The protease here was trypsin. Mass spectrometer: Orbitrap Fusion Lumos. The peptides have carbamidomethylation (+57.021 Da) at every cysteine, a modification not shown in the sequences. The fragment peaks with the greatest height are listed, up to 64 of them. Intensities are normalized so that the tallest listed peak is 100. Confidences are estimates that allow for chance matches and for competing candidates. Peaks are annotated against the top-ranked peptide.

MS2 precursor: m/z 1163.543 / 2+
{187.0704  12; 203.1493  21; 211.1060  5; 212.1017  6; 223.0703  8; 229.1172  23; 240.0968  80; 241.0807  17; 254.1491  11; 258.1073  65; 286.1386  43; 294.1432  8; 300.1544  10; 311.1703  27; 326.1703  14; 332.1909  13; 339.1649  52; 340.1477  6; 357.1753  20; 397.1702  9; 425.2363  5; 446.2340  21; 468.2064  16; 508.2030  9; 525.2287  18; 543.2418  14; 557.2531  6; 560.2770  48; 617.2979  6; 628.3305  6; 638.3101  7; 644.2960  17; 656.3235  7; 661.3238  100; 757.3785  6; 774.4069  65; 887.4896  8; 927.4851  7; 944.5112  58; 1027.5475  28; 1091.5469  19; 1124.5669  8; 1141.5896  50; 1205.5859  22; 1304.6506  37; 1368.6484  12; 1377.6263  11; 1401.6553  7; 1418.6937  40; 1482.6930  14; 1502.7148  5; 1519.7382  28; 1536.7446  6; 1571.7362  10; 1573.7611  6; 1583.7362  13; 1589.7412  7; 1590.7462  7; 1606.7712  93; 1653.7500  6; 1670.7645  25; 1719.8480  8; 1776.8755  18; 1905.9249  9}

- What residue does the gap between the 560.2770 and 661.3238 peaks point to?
  The difference is 101.0468, which corresponds to threonine (T), residue mass 101.0477.

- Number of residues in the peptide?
  It has 20 residues.

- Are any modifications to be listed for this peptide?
  Modified: yes (oxidation on M12 and dimethylation on R20).

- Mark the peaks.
  187.0704 internal EG | 203.1493 y1 | 211.1060 internal VE-H2O | 229.1172 internal VE | 240.0968 b2-H2O | 241.0807 b2-NH3 | 258.1073 b2 | 286.1386 internal VEG | 300.1544 internal EGI | 332.1909 y2 | 339.1649 b3-H2O | 340.1477 b3-NH3 | 357.1753 b3 | 446.2340 y3 | 468.2064 b4-H2O | 525.2287 b5-H2O | 543.2418 b5 | 560.2770 y4 | 628.3305 a6 | 638.3101 b6-H2O | 644.2960 y5-NH3 | 656.3235 b6 | 661.3238 y5 | 757.3785 y6-NH3 | 774.4069 y6 | 887.4896 y7 | 927.4851 y8-NH3 | 944.5112 y8 | 1027.5475 y9-CH4SO | 1091.5469 y9 | 1141.5896 y10-CH4SO | 1205.5859 y10 | 1304.6506 y11-CH4SO | 1368.6484 y11 | 1418.6937 y12-CH4SO | 1482.6930 y12 | 1519.7382 y13-CH4SO | 1583.7362 y13 | 1606.7712 y14-CH4SO | 1653.7500 y14-NH3 | 1670.7645 y14 | 1719.8480 y15-CH4SO | 1776.8755 y16-CH4SO | 1905.9249 y17-CH4SO

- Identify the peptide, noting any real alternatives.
  EQVEGISTNYNM[Oxidation]GLITNNER[Dimethyl] 90%